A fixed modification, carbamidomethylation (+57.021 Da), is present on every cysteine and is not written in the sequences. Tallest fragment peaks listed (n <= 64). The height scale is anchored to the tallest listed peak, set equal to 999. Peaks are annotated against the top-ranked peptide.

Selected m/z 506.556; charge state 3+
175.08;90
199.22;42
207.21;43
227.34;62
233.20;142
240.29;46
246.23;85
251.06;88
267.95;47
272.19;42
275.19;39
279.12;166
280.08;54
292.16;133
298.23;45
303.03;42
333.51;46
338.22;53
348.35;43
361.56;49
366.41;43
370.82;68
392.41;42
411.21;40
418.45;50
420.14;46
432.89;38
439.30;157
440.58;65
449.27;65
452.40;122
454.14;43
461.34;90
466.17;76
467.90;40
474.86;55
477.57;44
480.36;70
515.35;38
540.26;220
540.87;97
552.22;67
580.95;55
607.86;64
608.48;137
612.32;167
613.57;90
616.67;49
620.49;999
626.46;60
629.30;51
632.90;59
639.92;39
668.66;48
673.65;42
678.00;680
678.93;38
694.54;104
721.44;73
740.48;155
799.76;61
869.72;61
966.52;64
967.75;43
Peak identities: y1 at 175.08 | y2 at 338.22 | y3 at 452.40 | y4 at 612.32 | y5 at 740.48 | y5^2 at 370.82 | y7 at 966.52 | y8^2 at 540.26 | y9^2 at 620.49 | y10^2 at 678.00 | b2 at 279.12 | b3 at 439.30 | b4 at 552.22 | a2 at 251.06 | a3 at 411.21
Sequence: YDCIPEKCNYR
Probability correct: 0.99
Mods: only the fixed ones
Chemical formula: C64H96N18O21S2
Calculated mass: 1516.6439 Da
Bond coverage: 9 of 10
Precursor neutral mass: 1516.646 Da

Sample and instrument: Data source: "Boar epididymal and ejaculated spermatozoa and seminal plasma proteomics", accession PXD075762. The sample comes from Sus scrofa domesticus. The study characterises the proteomes of boar epididymal spermatozoa, ejaculated spermatozoa and seminal plasma to identify seminal plasma proteins bound to ejaculated sperm. Pooled samples from several boars were separated by SDS-PAGE into 20 gel bands each, and each band was analysed by nanoLC-MS/MS, in technical triplicate for the sperm samples. SDS protein extraction, SDS-PAGE (4-20%) cut into 20 bands, in-gel digestion, C18 zip-tip cleanup; nanoLC (PepMap C18 50 cm, 90 min gradient) on LTQ Orbitrap Velos, positive DDA top-20 CID. The sample: strain: Pietrain; material: epididymal spermatozoa; health: mature fertile; fraction: gel band 16; extract: SDS extraction, SDS-PAGE in-gel tryptic digest. Protease used: trypsin. Setup: LTQ Orbitrap Velos, CID. Fragments were measured at unit resolution, so match them within 0.5 m/z.